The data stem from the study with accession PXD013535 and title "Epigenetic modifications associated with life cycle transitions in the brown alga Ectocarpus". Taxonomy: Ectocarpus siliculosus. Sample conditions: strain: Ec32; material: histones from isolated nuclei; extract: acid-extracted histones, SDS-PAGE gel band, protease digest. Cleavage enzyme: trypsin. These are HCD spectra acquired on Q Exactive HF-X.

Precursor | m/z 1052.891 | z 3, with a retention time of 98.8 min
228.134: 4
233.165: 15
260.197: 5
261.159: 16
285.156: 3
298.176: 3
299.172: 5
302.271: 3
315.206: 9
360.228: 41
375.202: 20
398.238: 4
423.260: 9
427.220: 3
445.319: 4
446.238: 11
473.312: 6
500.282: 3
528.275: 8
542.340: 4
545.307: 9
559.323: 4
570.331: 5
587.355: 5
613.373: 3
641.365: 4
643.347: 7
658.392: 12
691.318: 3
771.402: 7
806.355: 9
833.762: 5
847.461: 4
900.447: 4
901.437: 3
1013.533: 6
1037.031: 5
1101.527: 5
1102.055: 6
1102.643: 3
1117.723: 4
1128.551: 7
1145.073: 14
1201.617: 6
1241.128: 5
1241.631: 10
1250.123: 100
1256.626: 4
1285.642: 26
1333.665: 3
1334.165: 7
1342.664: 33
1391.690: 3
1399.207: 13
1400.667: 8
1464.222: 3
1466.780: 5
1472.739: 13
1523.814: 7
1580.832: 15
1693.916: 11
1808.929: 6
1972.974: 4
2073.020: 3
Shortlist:
  VIFLNAPLSETYDLGGPLKDLEQGYYLK | 0.99
Chemical formula: C148H226N32O44
Monoisotopic mass: 3155.6431 Da
Intensity explained: 83%
Bond coverage: 20 of 27
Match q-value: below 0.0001
Organism: Ectocarpus siliculosus
Peaks accounted for:
mz,ion
228.134,int. LN
233.165,int. IF-28
260.197,y2
261.159,int. IF
285.156,y4-17^2+
298.176,int. PLS
299.172,int. LNA
360.228,b3
375.202,int. FLN
423.260,y3
427.220,int. PLSE
445.319,a4
446.238,int. FLNA
473.312,b4
570.331,b5-17
587.355,b5
641.365,b6-17
643.347,y5
658.392,b6
771.402,y6
847.461,y15^2+
900.447,y7
1013.533,y8
1037.031,y18^2+
1128.551,y9
1145.073,y20^2+
1201.617,y21^2+
1241.128,y22-18^2+
1241.631,y22-17^2+
1250.123,y22^2+
1285.642,y23^2+
1333.665,y24-18^2+
1334.165,y24-17^2+
1342.664,y24^2+
1399.207,y25^2+
1464.222,y26-17^2+
1466.780,y12
1472.739,y26^2+
1523.814,y13
1580.832,y14
1693.916,y15
1808.929,y16
2073.020,y18